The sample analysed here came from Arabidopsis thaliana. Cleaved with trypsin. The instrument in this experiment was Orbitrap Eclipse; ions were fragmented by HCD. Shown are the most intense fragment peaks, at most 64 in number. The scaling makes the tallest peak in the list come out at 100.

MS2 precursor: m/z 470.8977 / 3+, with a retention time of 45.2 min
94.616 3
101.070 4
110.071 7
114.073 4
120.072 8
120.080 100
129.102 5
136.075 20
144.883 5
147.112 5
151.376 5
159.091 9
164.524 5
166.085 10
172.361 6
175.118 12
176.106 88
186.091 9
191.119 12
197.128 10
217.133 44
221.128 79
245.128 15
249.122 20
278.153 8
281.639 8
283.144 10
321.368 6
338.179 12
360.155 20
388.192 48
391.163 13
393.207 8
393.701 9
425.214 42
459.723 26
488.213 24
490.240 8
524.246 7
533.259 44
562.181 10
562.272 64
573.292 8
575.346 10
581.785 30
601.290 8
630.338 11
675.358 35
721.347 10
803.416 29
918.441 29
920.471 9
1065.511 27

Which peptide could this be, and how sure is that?
1. FTPFDQIHSYR: confident

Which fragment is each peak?
120.080 F immonium, 221.128 a2, 562.272 y4, 388.192 y9 3+, 217.133 internal PF-CO, 533.259 y8 2+, 425.214 y3, 675.358 y5, 581.785 y9 2+, 918.441 y7, 803.416 y6, 1065.511 y8, 459.723 y7 2+, 488.213 internal PFDQ, 360.155 internal PFD, 136.075 Y immonium, 249.122 b2, 245.128 internal PF, 391.163 internal FDQ, 338.179 y2, 175.118 y1, 393.701 y6-NH3 2+, 281.639 y4 2+, 393.207 y6-H2O 2+, 110.071 H immonium, 524.246 y8-H2O 2+, 101.070 Q immonium